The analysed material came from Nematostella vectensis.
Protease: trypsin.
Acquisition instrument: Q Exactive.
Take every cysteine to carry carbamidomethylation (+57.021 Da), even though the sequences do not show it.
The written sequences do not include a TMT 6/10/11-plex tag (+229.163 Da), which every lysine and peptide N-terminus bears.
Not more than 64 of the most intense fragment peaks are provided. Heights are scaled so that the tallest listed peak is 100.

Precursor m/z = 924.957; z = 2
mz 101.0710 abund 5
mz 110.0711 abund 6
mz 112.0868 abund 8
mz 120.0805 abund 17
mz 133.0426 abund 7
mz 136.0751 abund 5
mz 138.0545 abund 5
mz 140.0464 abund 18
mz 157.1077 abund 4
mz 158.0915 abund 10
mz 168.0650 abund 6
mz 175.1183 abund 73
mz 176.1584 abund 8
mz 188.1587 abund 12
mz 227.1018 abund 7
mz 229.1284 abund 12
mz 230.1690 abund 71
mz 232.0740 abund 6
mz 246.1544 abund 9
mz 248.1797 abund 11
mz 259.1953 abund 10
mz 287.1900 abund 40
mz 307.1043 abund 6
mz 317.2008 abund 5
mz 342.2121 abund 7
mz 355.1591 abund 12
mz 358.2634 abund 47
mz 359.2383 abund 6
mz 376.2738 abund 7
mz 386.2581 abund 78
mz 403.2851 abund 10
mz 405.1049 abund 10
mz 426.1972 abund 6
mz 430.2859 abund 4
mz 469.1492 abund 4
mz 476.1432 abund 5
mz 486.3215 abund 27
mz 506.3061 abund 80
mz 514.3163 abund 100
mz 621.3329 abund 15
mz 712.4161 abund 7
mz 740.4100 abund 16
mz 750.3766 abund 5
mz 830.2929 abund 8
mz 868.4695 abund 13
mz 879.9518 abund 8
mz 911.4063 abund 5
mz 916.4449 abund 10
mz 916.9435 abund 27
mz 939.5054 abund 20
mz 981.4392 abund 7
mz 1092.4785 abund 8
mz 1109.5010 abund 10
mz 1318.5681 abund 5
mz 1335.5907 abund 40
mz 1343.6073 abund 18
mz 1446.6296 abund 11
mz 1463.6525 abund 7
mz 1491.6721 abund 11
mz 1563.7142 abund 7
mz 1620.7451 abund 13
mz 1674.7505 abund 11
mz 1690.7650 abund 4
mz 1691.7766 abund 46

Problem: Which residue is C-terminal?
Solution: R (arginine).

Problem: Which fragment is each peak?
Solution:
ion	m/z
y1 +R	175.1183
y2 +A	246.1544
y3 +L	359.2383
y4 +F	506.3061
y5 +D	621.3329
y6 +E	750.3766
y8 +AC	981.4392
y9 +Q	1109.5010
y11 +PE	1335.5907
y12 +Q	1463.6525
b1 +G	287.1900
b2 +V	386.2581
b3 +Q	514.3163
b5 +PE	740.4100
b6 +Q	868.4695
b7 +A	939.5054
b10 +CED	1343.6073
y1-H2O	157.1077
y1-NH3	158.0915
y2-NH3	229.1284
y3-NH3	342.2121
y9-NH3	1092.4785
y11-NH3	1318.5681
y12-NH3	1446.6296
a1	259.1953
a2	358.2634
a3	486.3215
a5	712.4161
p-NH3^2+	916.4449
internal-PE	227.1018
internal-AC	232.0740
internal-QPE	355.1591
internal-CED	405.1049
internal-PEQA	426.1972
internal-ACED	476.1432
immonium Q	101.0710
immonium R-NH3	112.0868
immonium F	120.0805
immonium C(cam)	133.0426
intact tag	230.1690

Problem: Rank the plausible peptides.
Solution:
* GVQPEQACEDFLAR 0.99

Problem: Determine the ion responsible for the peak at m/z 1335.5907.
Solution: You are looking at y11 at m/z 1335.5907, which corresponds to the last 11 residues (PEQACEDFLAR), charge 1+.

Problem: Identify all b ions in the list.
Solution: b1, b2, b3, b5, b6, b7 and b10.

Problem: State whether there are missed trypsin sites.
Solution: No site was missed.